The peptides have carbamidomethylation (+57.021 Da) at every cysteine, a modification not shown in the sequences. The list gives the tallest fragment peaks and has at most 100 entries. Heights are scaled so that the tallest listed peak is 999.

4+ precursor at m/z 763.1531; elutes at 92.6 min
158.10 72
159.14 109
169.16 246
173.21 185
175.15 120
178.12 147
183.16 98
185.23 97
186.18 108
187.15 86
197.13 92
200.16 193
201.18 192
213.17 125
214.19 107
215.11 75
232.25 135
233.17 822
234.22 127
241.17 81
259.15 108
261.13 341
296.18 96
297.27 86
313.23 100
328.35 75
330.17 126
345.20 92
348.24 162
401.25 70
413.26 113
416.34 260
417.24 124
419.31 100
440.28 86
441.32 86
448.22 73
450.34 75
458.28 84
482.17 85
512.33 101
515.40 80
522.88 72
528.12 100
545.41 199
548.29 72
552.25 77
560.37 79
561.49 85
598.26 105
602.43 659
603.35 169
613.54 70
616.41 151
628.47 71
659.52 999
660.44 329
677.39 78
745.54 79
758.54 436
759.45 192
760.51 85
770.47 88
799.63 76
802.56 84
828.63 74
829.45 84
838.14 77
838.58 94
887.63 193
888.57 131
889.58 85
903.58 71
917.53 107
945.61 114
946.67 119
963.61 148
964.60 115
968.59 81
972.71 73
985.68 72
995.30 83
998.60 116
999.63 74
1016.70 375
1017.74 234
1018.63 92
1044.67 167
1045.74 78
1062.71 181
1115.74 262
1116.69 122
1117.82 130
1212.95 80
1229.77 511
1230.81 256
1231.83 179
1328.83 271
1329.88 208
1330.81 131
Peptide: M[Oxidation]LSAEEKASVLSLFAKVNVEEVGGEALGR, probability 99%
PTMs: oxidation on M1
Molecular formula: C132H221N35O45S
Error: +1.0 ppm
Measured neutral mass: 3048.583 Da
Annotated peaks: 232.25 [y2]; 233.17 [a2]; 261.13 [b2]; 328.35 [y3-NH3]; 348.24 [b3]; 401.25 [b4-H2O]; 416.34 [y4]; 419.31 [b4]; 545.41 [y5]; 548.29 [b5]; 602.43 [y6]; 603.35 [y6 iso1]; 659.52 [y7]; 660.44 [y7 iso1]; 677.39 [b6]; 758.54 [y8]; 759.45 [y8 iso1]; 838.14 [y16²⁺]; 887.63 [y9]; 888.57 [y9 iso1]; 945.61 [b9-H2O]; 963.61 [b9]; 964.60 [b9 iso1]; 985.68 [y19-H2O²⁺]; 998.60 [y10-H2O]; 1016.70 [y10]; 1062.71 [b10]; 1115.74 [y11]; 1116.69 [y11 iso1]; 1229.77 [y12]; 1230.81 [y12 iso1]; 1328.83 [y13]; 1329.88 [y13 iso1]

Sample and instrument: The digestion used trypsin. Precursors were fragmented using HCD. Expect fragment mass errors of up to 0.5 m/z.